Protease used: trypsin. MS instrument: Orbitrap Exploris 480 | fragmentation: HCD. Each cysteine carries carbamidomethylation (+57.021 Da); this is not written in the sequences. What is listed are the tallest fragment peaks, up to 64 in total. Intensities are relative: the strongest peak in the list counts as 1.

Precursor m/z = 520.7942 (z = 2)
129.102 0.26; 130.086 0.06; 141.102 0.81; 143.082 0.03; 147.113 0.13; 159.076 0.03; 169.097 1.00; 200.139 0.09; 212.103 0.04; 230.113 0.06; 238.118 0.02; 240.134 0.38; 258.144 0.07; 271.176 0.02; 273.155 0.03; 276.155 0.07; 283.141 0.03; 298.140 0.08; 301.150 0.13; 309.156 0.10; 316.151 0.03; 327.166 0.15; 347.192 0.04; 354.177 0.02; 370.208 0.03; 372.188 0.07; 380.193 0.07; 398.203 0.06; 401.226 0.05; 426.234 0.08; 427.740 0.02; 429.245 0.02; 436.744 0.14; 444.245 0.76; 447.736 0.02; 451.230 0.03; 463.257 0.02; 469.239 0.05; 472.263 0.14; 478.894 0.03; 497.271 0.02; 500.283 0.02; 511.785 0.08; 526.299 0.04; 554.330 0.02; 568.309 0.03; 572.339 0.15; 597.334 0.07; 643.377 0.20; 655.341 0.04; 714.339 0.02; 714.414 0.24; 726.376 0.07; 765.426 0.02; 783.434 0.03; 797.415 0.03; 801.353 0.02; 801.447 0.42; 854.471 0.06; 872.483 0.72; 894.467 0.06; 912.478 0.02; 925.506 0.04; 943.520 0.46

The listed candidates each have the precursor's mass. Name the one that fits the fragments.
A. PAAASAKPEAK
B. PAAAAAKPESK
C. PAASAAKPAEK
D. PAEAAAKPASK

The answer is PAASAAKPAEK, option C.

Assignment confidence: 0.90
Assignments: 129.102 y1-H2O | 130.086 y1-NH3 | 141.102 a2 | 143.082 AA internal | 147.113 y1 | 159.076 AS internal | 169.097 b2 | 200.139 AK internal | 212.103 AAS-H2O internal | 230.113 AAS internal | 240.134 b3 | 258.144 y2-H2O | 271.176 AAK internal | 276.155 y2 | 298.140 PAE internal | 301.150 AASA internal | 309.156 b4-H2O | 327.166 b4 | 347.192 y3 | 370.208 a5 | 380.193 b5-H2O | 398.203 b5 | 401.226 y8^2 | 426.234 y4-H2O | 427.740 y9-H2O^2 | 436.744 y9^2 | 444.245 y4 | 447.736 b10^2 | 451.230 b6-H2O | 463.257 y10-H2O^2 | 469.239 b6 | 472.263 y10^2 | 511.785 parent-H2O^2 | 554.330 y5-H2O | 572.339 y5 | 597.334 b7 | 643.377 y6 | 714.414 y7 | 765.426 b9 | 783.434 y8-H2O | 801.447 y8 | 854.471 y9-H2O | 872.483 y9 | 894.467 b10 | 925.506 y10-H2O | 943.520 y10